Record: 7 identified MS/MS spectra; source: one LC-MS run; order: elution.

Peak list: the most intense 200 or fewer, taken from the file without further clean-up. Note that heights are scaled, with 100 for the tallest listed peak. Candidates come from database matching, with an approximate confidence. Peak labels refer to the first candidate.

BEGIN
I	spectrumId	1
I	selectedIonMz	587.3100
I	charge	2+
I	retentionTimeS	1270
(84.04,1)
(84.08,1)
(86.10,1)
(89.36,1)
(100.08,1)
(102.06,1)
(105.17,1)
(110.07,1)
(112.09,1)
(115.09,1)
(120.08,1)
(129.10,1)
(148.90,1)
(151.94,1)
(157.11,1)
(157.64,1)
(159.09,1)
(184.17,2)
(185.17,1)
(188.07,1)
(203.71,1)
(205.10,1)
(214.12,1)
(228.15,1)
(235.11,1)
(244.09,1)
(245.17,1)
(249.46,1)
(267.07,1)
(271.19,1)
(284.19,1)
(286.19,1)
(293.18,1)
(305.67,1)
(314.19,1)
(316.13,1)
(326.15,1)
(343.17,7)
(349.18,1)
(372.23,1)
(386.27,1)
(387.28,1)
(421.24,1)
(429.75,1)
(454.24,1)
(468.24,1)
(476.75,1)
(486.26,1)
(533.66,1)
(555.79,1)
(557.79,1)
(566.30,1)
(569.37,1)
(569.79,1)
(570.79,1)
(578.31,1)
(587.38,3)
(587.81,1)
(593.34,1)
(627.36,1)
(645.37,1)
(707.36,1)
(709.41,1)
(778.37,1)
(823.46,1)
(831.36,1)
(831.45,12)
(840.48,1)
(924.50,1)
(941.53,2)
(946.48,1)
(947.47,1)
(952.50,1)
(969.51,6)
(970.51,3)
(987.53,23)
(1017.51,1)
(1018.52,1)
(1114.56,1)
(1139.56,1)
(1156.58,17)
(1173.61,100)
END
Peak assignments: 205.10 (y1+ +W), 831.45 (y6+), 946.48 (y7+ +D), 1017.51 (y8+ +A), 228.15 (b2+ +RA), 343.17 (b3+ +D), 627.36 (b5+ +KR), 314.19 (b5++), 840.48 (b7+ +VN), 969.51 (b8+ +E), 316.13 (y2-H2O+), 326.15 (b3-NH3+), 454.24 (b4-NH3+), 305.67 (b5-NH3++), 709.41 (b6-NH3+), 823.46 (b7-NH3+), 952.50 (b8-NH3+), 476.75 (b8-NH3++), 941.53 (a8+), 578.31 (precursor-H2O++), 1173.61 (precursor+), 84.04 (imm E-H2O), 84.08 (imm K-NH3), 102.06 (imm E), 112.09 (imm R-NH3), 159.09 (imm W), 947.47 (y7+ iso1), 970.51 (b8+ iso1), 1018.52 (y8+ iso1)
ID: RADKRVNEW
Probability: 90%
Chemical formula: C50H80N18O15
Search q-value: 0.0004
Taxon: Homo sapiens
Residues the ladder does not order: K4-R5, V6-N7

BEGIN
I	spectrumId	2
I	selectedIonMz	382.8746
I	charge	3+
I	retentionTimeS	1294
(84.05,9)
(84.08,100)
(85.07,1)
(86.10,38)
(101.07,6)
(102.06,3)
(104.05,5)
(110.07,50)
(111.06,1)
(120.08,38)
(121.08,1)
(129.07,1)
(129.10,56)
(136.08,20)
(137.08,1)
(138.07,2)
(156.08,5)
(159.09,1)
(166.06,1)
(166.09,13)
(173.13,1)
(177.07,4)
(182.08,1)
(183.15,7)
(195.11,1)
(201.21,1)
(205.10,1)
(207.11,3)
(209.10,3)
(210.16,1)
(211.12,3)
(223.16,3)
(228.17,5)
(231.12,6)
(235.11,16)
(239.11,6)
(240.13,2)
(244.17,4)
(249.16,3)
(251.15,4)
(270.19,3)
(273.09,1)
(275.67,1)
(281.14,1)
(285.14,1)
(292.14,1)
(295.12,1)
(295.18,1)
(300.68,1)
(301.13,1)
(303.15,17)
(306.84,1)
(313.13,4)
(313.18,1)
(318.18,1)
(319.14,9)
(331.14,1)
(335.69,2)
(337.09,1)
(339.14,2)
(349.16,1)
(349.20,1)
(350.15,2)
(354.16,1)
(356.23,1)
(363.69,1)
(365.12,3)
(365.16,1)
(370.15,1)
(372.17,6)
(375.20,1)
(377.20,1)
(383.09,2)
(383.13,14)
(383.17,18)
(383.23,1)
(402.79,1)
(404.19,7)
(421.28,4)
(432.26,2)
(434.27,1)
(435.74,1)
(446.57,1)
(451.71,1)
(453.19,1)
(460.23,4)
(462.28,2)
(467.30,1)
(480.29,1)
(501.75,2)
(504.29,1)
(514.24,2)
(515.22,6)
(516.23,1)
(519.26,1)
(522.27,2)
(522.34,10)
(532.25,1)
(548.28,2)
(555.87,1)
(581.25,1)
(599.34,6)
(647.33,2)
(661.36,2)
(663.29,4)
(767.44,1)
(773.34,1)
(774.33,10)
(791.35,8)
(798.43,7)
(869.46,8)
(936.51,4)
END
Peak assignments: 166.09 (y1+ +F), 303.15 (y2+ +H), 404.19 (y3+ +T), 532.25 (y4+ +Q), 663.29 (y5+ +M), 791.35 (y6+ +Q), 460.23 (y7++ +K), 228.17 (b2+ +KV), 285.14 (y2-H2O+), 514.24 (y4-H2O+), 515.22 (y4-NH3+), 773.34 (y6-H2O+), 774.33 (y6-NH3+), 451.71 (y7-NH3++), 210.16 (b2-H2O+), 467.30 (b4-NH3+), 377.20 (precursor-NH3+++), 356.23 (int VKQ), 84.05 (imm Q-NH3), 84.08 (imm K-NH3), 101.07 (imm Q), 104.05 (imm M), 110.07 (imm H), 120.08 (imm F), 121.08 (imm F iso1), 516.23 (y4-NH3+ iso1)
ID: KVKQMQTHF
Probability: 99%
Chemical formula: C51H83N15O13S
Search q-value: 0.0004
Taxon: Homo sapiens
Residues the ladder does not order: K1-V2

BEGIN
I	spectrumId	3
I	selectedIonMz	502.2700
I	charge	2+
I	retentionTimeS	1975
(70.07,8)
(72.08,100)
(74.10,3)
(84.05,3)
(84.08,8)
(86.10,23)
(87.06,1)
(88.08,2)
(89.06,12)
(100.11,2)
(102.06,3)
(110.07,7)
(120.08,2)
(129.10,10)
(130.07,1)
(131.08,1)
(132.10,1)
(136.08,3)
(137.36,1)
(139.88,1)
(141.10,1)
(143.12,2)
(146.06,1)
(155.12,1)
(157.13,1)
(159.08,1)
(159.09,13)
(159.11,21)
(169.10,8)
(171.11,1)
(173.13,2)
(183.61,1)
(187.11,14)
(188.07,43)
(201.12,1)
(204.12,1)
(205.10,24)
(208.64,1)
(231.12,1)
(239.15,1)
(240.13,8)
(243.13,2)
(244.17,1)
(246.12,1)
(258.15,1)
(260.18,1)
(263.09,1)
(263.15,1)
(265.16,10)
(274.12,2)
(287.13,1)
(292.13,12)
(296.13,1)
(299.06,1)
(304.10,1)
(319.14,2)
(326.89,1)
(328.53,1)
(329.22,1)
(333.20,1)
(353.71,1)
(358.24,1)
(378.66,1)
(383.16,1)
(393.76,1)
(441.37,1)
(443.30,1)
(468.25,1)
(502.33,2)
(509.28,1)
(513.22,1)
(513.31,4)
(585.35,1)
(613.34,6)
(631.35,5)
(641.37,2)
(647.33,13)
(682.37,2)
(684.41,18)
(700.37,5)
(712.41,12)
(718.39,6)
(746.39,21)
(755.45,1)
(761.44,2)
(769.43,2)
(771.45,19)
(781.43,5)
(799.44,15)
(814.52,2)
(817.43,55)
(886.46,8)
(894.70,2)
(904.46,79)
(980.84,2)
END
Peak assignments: 205.10 (y1+ +W), 292.13 (y2+ +S), 647.33 (y6+), 746.39 (y7+ +V), 817.43 (y8+ +A), 904.46 (y9+ +S), 187.11 (b2+ +VS), 258.15 (b3+ +A), 513.31 (b5+ +VR), 641.37 (b7+ +AG), 712.41 (b8+ +A), 799.44 (b9+ +S), 274.12 (y2-H2O+), 886.46 (y9-H2O+), 169.10 (b2-H2O+), 240.13 (b3-H2O+), 781.43 (b9-H2O+), 159.11 (a2+), 684.41 (a8+), 771.45 (a9+), 131.08 (int SA-CO), 143.12 (int AV-CO), 159.08 (int SA), 171.11 (int AV), 287.13 (int AGAS), 72.08 (imm V), 159.09 (imm W)
ID: VSAVRAGASW
Probability: 99%
Chemical formula: C44H70N14O13
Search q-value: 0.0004
Taxon: Homo sapiens
Residues the ladder does not order: A6-G7

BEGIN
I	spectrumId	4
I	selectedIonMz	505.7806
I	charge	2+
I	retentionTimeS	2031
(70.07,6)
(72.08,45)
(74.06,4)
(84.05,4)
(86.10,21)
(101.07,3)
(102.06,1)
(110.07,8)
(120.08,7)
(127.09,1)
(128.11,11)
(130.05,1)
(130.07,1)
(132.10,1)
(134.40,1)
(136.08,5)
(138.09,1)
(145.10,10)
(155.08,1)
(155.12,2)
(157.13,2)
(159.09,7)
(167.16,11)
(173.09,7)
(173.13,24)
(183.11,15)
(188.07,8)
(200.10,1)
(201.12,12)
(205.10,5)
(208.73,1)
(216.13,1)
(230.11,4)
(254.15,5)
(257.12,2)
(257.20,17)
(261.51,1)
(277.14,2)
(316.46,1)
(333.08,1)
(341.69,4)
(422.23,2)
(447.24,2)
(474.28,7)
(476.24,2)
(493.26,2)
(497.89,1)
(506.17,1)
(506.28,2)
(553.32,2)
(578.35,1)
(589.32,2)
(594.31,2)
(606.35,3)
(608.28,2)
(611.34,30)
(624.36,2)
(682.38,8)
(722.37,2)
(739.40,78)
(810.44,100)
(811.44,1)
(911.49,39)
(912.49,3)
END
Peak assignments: 205.10 (y1+ +W), 474.28 (y3+ +RL), 611.34 (y4+ +H), 682.38 (y5+ +A), 341.69 (y5++), 739.40 (y6+ +G), 810.44 (y7+ +A), 911.49 (y8+ +T), 201.12 (b2+ +VT), 594.31 (y4-NH3+), 722.37 (y6-NH3+), 447.24 (y8-H2O++), 183.11 (b2-H2O+), 254.15 (b3-H2O+), 173.13 (a2+), 145.10 (int TA-CO), 155.08 (int TA-H2O), 173.09 (int TA), 200.10 (int AGA), 230.11 (int TAG), 422.23 (int GAHR), 72.08 (imm V), 74.06 (imm T), 86.10 (imm L/I), 110.07 (imm H), 159.09 (imm W), 811.44 (y7+ iso1), 912.49 (y8+ iso1)
ID: VTAGAHRLW
Probability: 99%
Chemical formula: C46H71N15O11
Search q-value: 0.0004
Taxon: Homo sapiens
Residues the ladder does not order: R7-L8

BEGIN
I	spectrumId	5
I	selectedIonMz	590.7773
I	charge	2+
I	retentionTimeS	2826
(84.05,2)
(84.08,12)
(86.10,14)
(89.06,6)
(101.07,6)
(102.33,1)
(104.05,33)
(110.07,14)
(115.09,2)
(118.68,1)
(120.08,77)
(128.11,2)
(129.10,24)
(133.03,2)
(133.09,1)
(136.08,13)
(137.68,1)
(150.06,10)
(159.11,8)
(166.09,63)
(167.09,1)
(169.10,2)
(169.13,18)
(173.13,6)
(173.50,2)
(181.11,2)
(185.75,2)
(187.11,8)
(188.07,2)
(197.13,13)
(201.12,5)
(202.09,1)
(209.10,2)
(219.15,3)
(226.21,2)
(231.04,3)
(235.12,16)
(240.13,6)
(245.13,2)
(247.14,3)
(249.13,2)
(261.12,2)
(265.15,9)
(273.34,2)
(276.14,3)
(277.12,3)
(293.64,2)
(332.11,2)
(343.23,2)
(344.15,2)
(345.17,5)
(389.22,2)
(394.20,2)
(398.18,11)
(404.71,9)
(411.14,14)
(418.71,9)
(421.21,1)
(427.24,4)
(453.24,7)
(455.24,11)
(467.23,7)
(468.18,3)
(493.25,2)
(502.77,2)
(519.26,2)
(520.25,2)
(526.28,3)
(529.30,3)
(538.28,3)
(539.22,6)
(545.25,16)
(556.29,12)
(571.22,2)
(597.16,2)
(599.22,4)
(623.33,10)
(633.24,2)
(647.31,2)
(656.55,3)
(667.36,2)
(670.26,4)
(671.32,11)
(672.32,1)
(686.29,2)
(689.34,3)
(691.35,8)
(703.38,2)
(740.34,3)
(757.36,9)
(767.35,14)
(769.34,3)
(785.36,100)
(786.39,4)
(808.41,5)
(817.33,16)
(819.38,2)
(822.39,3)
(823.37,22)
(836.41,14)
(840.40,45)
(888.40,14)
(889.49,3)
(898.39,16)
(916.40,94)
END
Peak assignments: 166.09 (y1+ +F), 265.15 (y2+ +V), 247.14 (b2+ +VF), 455.24 (b4+ +AH), 556.29 (b5+ +T), 671.32 (b6+ +D), 785.36 (b7+ +N), 916.40 (b8+ +M), 538.28 (b5-H2O+), 767.35 (b7-H2O+), 898.39 (b8-H2O+), 219.15 (a2+), 427.24 (a4+), 757.36 (a7+), 888.40 (a8+), 181.11 (int AH-CO), 209.10 (int AH), 468.18 (int HTDN), 104.05 (imm M), 110.07 (imm H), 120.08 (imm F), 167.09 (y1+ iso1), 672.32 (b6+ iso1)
ID: VFAHTDNMVF
Probability: 99%
Chemical formula: C54H77N13O15S
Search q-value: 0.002
Taxon: Homo sapiens
Residues the ladder does not order: V1-F2, A3-H4

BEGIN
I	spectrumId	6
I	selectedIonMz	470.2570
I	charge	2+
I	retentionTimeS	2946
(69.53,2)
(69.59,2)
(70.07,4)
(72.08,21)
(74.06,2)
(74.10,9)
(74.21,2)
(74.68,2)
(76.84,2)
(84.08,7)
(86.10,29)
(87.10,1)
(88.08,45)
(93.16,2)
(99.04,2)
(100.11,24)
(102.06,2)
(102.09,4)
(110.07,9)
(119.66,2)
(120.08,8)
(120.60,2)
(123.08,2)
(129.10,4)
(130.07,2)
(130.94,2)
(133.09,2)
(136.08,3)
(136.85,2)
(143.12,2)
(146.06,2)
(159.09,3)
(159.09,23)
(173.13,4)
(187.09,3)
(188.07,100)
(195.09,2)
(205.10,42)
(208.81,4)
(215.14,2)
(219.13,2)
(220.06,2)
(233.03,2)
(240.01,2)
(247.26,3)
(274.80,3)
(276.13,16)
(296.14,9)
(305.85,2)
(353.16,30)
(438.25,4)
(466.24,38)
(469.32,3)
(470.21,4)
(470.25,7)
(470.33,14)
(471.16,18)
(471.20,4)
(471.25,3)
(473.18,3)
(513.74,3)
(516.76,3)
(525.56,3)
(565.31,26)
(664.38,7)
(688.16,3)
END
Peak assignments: 205.10 (y1+ +W), 276.13 (y2+ +A), 296.14 (b3+ +SAH), 353.16 (b4+ +G), 466.24 (b5+ +I), 565.31 (b6+ +V), 664.38 (b7+ +V), 187.09 (y1-H2O+), 438.25 (a5+), 195.09 (int HG), 72.08 (imm V), 86.10 (imm L/I), 110.07 (imm H), 159.09 (imm W), 87.10 (imm L/I iso1)
ID: SAHGIVVAW
Probability: 99%
Chemical formula: C44H66N12O11
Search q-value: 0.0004
Taxon: Homo sapiens
Residues the ladder does not order: S1-H3

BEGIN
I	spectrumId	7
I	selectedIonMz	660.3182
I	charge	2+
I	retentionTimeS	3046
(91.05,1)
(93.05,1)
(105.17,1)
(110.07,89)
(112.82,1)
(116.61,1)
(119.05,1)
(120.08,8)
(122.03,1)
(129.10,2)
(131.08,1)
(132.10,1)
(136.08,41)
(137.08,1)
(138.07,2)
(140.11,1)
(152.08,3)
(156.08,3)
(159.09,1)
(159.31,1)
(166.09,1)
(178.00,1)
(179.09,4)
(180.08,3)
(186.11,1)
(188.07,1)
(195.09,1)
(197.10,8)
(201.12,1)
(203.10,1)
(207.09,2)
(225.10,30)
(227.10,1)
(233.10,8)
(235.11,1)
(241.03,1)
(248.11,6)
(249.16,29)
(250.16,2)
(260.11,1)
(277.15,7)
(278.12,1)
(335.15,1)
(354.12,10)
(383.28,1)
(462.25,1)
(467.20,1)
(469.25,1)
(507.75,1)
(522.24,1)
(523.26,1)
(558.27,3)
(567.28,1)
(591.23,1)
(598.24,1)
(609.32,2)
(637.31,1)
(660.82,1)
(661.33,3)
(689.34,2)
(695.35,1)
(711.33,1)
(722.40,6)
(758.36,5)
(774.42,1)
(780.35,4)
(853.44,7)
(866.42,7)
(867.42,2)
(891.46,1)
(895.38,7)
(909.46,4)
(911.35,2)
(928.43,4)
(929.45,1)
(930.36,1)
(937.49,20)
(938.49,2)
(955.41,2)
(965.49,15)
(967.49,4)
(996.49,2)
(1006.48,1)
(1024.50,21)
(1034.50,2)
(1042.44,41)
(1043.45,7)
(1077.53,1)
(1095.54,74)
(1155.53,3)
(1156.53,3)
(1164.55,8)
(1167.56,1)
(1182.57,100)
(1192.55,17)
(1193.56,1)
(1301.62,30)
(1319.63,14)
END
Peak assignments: 462.25 (y3+ +RTW), 609.32 (y4+ +F), 722.40 (y5+ +L), 853.44 (y6+ +M), 967.49 (y7+ +N), 1024.50 (y8+ +G), 1095.54 (y9+ +A), 1182.57 (y10+ +S), 225.10 (b2+ +HS), 467.20 (b5+ +AGN), 598.24 (b6+ +M), 711.33 (b7+ +L), 507.75 (b9++ +FR), 558.27 (b10++ +T), 1006.48 (y8-H2O+), 1077.53 (y9-H2O+), 1164.55 (y10-H2O+), 207.09 (b2-H2O+), 278.12 (b3-H2O+), 335.15 (b4-H2O+), 996.49 (b9-H2O+), 197.10 (a2+), 1319.63 (precursor+), 110.07 (imm H), 120.08 (imm F), 159.09 (imm W)
ID: HSAGNMLFRTW
Probability: 99%
Chemical formula: C59H86N18O15S
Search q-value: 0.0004
Taxon: Homo sapiens
Residues the ladder does not order: none

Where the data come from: Sample species: Homo sapiens. The sample: material: ovarian tumor tissue; clinical group: high-grade serous ovarian carcinoma; extract: MHC class I immunoprecipitated peptides (W6/32). Which protease was used? None; the peptides were measured undigested. Recorded on Q Exactive HF.